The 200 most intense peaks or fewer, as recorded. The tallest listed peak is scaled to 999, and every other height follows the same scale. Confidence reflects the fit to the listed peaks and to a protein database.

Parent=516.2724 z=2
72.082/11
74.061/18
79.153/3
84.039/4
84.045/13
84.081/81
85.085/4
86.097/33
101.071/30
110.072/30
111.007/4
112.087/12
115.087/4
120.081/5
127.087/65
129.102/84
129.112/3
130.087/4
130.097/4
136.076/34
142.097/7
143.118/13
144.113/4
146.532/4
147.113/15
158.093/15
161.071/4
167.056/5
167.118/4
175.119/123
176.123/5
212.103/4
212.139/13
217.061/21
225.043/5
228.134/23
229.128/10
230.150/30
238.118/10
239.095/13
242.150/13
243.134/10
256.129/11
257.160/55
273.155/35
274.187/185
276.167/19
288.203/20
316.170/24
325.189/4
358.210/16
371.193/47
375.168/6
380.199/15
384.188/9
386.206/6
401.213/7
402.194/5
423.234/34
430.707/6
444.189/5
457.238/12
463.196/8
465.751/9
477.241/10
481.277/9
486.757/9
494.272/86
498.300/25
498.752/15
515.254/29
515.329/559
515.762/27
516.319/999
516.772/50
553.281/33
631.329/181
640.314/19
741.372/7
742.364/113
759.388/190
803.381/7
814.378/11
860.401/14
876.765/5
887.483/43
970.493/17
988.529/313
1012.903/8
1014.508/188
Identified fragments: 175.119 y1 | 276.167 y2 | 423.234 y3 | 494.272 y4 | 631.329 y5 | 316.170 y5^2+ | 759.388 y6 | 380.199 y6^2+ | 465.751 y7^2+ | 273.155 b2 | 401.213 b3 | 158.093 y1-NH3 | 477.241 y4-NH3 | 741.372 y6-H2O | 742.364 y6-NH3 | 371.193 y6-H2O^2+ | 457.238 y7-NH3^2+ | 256.129 b2-NH3 | 384.188 b3-NH3 | 74.061 a1 | 84.045 imm Q-NH3 | 101.071 imm Q | 110.072 imm H | 112.087 imm R-NH3 | 120.081 imm F | 176.123 y1 M+1
Call: TK[Carbamyl]QHAFTR (moderate, 80%); or [Carbamyl]-TKQHAFTR (very low, 5%)
Species: Pseudomonas aeruginosa

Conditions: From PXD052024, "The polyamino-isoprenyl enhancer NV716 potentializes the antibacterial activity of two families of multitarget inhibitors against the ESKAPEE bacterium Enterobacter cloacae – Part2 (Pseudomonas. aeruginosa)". The sample comes from Pseudomonas aeruginosa BWHPSA046. Conditions of this sample: strain: PAO1; material: total cell lysate; extract: streptavidin enrichment of desthiobiotin-clicked proteins. Protease used: trypsin. The measurements were made on Q Exactive Plus. Fragment peaks have been charge-reduced to 1+ wherever their charge could be determined.